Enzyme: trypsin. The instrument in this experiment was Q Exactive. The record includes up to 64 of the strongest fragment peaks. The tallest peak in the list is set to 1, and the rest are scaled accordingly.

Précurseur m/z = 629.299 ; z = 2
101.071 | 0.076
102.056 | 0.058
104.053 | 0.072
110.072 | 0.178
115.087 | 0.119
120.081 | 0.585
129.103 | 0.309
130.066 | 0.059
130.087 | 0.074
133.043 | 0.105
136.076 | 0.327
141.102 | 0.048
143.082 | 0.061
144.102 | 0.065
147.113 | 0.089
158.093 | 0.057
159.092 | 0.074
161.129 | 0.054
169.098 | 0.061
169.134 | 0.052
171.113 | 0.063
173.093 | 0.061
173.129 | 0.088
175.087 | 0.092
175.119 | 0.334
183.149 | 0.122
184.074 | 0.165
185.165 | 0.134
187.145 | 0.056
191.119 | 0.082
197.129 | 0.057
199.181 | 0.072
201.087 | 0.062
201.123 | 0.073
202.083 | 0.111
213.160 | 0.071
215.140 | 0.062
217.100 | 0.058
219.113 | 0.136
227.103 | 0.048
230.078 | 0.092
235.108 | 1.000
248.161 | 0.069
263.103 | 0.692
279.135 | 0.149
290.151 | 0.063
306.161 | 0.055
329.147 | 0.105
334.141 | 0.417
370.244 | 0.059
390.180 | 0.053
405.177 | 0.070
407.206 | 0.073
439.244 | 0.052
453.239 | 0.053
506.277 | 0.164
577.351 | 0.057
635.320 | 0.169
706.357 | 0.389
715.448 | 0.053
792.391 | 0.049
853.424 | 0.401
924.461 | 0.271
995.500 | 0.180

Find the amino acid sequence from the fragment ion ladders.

Precursor at m/z 629.299 and 2+, hence neutral mass 1256.583 Da.

y series (read from the C-terminus; start 19.018, water plus a proton):
y1 175.119: +156.101 = R
y2 306.161: +131.042 = M
y3 407.206: +101.045 = T
y4 506.277: +99.071 = V
y5 635.320: +129.043 = E
y6 706.357: +71.037 = A
y7 853.424: +147.067 = F
y8 924.461: +71.037 = A
y9 995.500: +71.039 = A
Last y ion to MH+: 262.09 = possibly D + F, or M + M (order not shown)

In the b series, reading runs from the N-terminus and begins at a proton (1.007):
b2 263.103: +262.096 = possibly D + F, or M + M (order not shown)
b3 334.141: +71.038 = A
b4 405.177: +71.036 = A

That gives [262.096 Da]AAFAEVTMR; these steps do not settle the rest.

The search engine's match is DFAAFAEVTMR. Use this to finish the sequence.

DF weighs 262.095, for the gap of 262.096.
Calculated mass 1256.586 Da; observed 1256.583 Da.

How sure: almost certain
Peak assignments: immonium E at 102.06 | immonium M at 104.05 | int. AA-CO at 115.09 | immonium F at 120.08 | int. AA at 143.08 | y1-NH3 at 158.09 | int. AE-CO at 173.09 | int. VT-CO at 173.13 | y1 at 175.12 | int. FA-CO at 191.12 | int. AE at 201.09 | int. VT at 201.12 | int. FA at 219.11 | a2 at 235.11 | b2 at 263.10 | int. FAA at 290.15 | y2 at 306.16 | b3 at 334.14 | y3-NH3 at 390.18 | b4 at 405.18 | y3 at 407.21 | y4 at 506.28 | y5 at 635.32 | y6 at 706.36 | y7 at 853.42 | y8 at 924.46 | y9 at 995.50